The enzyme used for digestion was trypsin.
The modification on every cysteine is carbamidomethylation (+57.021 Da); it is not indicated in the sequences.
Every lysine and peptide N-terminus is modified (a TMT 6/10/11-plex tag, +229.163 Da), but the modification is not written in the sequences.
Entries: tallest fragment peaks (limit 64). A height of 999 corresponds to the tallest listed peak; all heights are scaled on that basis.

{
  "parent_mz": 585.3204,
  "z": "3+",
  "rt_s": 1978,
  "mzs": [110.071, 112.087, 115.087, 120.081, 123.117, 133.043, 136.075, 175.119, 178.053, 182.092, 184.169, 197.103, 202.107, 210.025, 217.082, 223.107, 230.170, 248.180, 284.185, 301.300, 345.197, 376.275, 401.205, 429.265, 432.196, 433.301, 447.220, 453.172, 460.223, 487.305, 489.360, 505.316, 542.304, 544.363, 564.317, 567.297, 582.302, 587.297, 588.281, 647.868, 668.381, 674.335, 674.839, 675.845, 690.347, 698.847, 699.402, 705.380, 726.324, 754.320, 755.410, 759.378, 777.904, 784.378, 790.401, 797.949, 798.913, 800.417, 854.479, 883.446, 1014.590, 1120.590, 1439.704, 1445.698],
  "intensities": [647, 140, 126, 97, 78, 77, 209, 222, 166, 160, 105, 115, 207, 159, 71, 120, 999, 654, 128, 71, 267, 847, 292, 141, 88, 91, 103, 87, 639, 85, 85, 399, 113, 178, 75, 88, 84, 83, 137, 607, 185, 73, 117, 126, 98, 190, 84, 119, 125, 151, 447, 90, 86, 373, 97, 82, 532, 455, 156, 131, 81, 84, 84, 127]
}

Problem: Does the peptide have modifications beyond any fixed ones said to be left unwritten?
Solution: No modifications to list.

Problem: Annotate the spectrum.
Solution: [(376.275, "y1"), (505.316, "y2"), (668.381, "y3"), (755.410, "y4"), (854.479, "y5"), (647.868, "y9++"), (705.380, "y10++"), (345.197, "b1"), (460.223, "b2"), (588.281, "b3"), (401.205, "b5++"), (487.305, "y2-H2O"), (784.378, "b5-NH3"), (883.446, "b6-NH3"), (112.087, "imm(R-NH3)"), (136.075, "imm(Y)"), (230.170, "tag ion")]

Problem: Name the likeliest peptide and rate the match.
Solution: DDQGRVVSYEK
How sure: 0.99

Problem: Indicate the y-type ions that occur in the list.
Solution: y1, y2, y3, y4, y5, y9 and y10.